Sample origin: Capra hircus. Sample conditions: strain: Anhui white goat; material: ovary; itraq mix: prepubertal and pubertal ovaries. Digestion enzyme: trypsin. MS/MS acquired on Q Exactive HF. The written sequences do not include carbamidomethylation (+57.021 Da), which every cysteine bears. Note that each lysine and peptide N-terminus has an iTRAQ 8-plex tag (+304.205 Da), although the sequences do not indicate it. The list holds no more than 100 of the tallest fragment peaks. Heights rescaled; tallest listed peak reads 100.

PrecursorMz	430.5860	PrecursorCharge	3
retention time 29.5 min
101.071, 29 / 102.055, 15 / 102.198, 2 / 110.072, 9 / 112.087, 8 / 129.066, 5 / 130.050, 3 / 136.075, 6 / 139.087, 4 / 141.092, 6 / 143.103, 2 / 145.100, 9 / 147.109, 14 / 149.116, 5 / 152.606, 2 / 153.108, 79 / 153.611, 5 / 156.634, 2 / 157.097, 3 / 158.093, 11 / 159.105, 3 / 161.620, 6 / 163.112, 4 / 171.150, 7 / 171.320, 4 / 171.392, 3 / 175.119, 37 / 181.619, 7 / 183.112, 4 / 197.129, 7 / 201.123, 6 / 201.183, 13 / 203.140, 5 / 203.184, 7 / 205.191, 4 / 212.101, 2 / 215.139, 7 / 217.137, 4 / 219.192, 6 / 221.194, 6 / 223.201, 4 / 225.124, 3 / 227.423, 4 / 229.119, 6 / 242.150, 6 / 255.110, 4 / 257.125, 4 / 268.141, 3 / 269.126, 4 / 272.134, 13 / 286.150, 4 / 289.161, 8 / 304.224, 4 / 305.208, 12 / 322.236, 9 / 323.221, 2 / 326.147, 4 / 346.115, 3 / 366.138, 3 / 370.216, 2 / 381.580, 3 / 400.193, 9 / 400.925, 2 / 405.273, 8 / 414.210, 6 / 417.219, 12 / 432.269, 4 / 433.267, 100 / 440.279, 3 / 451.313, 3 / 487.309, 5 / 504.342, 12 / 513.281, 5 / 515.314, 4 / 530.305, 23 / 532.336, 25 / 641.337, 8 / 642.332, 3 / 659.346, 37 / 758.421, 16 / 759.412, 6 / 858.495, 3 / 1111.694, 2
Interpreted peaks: 101.071 -> Imm-Q, 102.055 -> Imm-E, 112.087 -> Imm-R-NH3, 158.093 -> y1-NH3+, 175.119 -> y1+, 201.123 -> int. VE-CO, 229.119 -> int. VE, 242.150 -> int. LQ, 272.134 -> y2-NH3+, 289.161 -> y2+, 400.193 -> y3-NH3+, 405.273 -> a1+, 417.219 -> y3+, 433.267 -> b1+, 504.342 -> a2+, 513.281 -> y4-NH3+, 515.314 -> b2-NH3+, 530.305 -> y4+, 532.336 -> b2+, 641.337 -> y5-H2O+, 659.346 -> y5+, 758.421 -> y6+
Proposed peptide: QVVELQNR - near certain
Mods: only the fixed ones
Molecular formula: C48[13C]7H96N17[15N]O17
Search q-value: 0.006